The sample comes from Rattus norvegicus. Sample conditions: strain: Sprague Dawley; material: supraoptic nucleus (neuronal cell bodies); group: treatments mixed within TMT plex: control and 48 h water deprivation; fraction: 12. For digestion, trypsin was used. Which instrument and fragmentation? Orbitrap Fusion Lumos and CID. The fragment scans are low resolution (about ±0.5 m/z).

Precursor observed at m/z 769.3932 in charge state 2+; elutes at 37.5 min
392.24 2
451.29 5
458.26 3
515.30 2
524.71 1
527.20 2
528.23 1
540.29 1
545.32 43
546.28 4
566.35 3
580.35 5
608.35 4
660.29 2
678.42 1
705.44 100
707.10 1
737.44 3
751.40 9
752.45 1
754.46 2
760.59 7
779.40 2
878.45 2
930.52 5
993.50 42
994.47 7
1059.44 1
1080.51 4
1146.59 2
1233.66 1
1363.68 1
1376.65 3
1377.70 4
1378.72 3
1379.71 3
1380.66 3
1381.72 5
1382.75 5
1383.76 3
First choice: [TMTpro]-SSEGNVDSPVSR [very strong]
Modifications: a TMTpro tag on the N-terminus
Elemental formula: C56[13C]7H105N17[15N]2O25
Calculated monoisotopic mass: 1536.7705 Da
Error: +0.9 ppm
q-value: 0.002
Taxon: Rattus norvegicus
Precursor neutral mass: 1536.772 Da
Specificity: one end was not made by the enzyme
Order not shown by the fragments: S2-E3, G4-N5, P9-S11
Peak assignments: {"392.24": "b1", "451.29": "a2", "458.26": "y4", "545.32": "y5", "546.28": "y5 iso1", "580.35": "a3", "608.35": "b3", "751.40": "a5", "760.59": "parent-H2O 2+", "779.40": "b5", "878.45": "b6", "930.52": "y9", "993.50": "b7", "994.47": "b7 iso1", "1080.51": "b8", "1146.59": "y11", "1363.68": "b11"}